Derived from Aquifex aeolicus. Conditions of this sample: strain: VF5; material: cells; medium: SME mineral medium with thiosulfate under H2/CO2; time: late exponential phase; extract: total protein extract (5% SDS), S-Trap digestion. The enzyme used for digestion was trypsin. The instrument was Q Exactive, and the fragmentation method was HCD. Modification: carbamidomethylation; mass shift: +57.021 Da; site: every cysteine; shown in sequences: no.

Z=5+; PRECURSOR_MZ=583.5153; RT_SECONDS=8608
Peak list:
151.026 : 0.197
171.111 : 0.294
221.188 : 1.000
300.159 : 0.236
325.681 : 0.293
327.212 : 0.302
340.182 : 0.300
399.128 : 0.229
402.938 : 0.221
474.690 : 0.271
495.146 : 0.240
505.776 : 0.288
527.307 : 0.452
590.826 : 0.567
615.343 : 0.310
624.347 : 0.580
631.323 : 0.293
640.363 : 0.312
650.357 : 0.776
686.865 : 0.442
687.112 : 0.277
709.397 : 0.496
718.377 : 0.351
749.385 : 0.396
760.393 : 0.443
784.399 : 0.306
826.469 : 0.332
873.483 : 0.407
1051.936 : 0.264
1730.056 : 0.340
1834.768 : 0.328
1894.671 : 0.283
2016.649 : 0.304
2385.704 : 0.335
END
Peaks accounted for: {"b6": 650.357, "b11^2": 624.347, "y10^2": 590.826, "b13^2": 709.397, "y6": 760.393, "y7": 873.483, "y11^2": 640.363, "b11-18^2": 615.343, "y14^2": 784.399, "b3": 327.212, "b2": 171.111, "b6^2": 325.681, "y8^2": 505.776}
Proposed peptides:
1. GIRPPELLFHSVAGCVGIHLYEALHK 0.90
Monoisotopic mass: 2912.5483 Da
Precursor mass error: -2.8 ppm
Share of listed intensity explained: 43%
Bond coverage: 11 of 25
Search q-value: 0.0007
Observed mass: 2912.540 Da
Order not shown by the fragments: G1-I2, P4-E6, L7-S11, G14-C15, G17-I18, Y21-K26